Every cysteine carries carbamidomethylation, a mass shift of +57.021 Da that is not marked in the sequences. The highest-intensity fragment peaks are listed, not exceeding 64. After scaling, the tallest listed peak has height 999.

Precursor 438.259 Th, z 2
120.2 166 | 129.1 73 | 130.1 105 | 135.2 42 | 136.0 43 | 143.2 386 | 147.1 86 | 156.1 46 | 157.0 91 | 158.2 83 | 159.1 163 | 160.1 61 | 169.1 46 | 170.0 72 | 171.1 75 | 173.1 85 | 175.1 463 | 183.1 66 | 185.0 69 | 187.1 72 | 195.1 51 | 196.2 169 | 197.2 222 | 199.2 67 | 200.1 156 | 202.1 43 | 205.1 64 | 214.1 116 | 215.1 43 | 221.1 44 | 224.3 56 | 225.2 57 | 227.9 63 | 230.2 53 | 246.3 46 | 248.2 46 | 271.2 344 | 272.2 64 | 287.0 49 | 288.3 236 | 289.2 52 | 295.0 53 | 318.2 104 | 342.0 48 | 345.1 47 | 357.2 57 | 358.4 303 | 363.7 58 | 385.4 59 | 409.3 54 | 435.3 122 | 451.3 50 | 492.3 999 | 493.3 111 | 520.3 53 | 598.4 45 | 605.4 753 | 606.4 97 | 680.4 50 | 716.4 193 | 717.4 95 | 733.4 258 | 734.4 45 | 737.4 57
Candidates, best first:
1. AAQLGFLR 99%
Mods: none; Monoisotopic mass: 874.5025 Da; Matched intensity: 54%; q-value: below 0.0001; Protein match: 3-oxoacyl-[acyl-carrier-protein] reductase (MSMEG_0269, A0QP46); Location: 162-169; Neutral mass: 874.503 Da
Marked peaks: {"175.1": "y1+", "288.3": "y2+", "435.3": "y3+", "492.3": "y4+", "605.4": "y5+", "733.4": "y6+", "143.2": "b2+", "271.2": "b3+", "157.0": "y1-H2O+", "716.4": "y6-NH3+", "120.2": "imm. F", "493.3": "y4+ iso1", "606.4": "y5+ iso1", "717.4": "y6-NH3+ iso1", "734.4": "y6+ iso1"}

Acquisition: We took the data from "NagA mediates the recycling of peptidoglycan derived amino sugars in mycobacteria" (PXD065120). The biological material was derived from Mycolicibacterium smegmatis. The sample: material: whole cells; medium: Middlebrook 7H9; time: mid-exponential phase (OD600 0.8); genotype: nagA deletion mutant. For digestion, trypsin was used. These spectra were measured on Orbitrap Fusion. Low-resolution MS/MS; allow 0.5 m/z on fragment masses.